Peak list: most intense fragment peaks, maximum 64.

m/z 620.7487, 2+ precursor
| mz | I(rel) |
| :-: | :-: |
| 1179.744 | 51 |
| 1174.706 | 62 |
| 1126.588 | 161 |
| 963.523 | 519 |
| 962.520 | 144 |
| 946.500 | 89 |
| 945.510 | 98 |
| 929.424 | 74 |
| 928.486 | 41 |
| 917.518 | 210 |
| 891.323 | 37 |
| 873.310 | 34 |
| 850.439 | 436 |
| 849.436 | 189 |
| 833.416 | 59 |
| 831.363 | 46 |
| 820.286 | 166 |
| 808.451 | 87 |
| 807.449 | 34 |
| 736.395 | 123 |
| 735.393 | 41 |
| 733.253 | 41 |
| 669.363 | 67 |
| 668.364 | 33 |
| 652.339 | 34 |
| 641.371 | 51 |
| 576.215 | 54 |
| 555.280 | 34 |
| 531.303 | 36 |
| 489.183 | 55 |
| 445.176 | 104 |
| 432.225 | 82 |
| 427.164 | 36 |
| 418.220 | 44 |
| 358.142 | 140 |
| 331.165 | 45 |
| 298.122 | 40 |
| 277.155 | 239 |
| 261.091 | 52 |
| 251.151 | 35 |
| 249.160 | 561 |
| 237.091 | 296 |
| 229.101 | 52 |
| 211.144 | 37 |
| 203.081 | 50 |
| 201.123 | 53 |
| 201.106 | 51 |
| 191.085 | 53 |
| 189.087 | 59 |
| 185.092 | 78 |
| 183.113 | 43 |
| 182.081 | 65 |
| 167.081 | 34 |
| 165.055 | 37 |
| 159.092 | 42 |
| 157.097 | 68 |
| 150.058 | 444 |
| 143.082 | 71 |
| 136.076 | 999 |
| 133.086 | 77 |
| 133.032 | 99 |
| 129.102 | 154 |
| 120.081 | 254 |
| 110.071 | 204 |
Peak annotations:
* 150.058 = y1
* 237.091 = y2
* 185.092 = b2
* 445.176 = b4
* 576.215 = b5
* 820.286 = b7
* 891.323 = b8
* 167.081 = b2-H2O
* 298.122 = b3-H2O
* 427.164 = b4-H2O
* 873.310 = b8-H2O
* 157.097 = a2
Possible peptides:
1) SPMEMEDALSM	firm, 99%
Modifications: none
Chemical formula: C49H81N11O20S3
Calculated monoisotopic mass: 1239.4821 Da
Mass error: +0.6 ppm
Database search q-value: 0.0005
Source protein: Zinc finger protein 217 (ZNF217, O75362)
Residues: 30-40
Organism: Homo sapiens
Likely interfering peptide: LYINFRHLY (2+, m/z 619.84): y1 182.081, b2 277.155, y3 432.225, y5 735.393, b6 807.449, y6 849.436, y7 962.520

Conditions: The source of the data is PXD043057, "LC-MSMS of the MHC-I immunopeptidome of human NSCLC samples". The sample is from Homo sapiens. Conditions of this sample: material: lung tumor tissue; clinical group: non-small cell lung carcinoma; extract: MHC class I immunoprecipitation (W6/32), eluted peptides. Which protease was used? None; the peptides were measured undigested. The instrument in this experiment was orbitrap.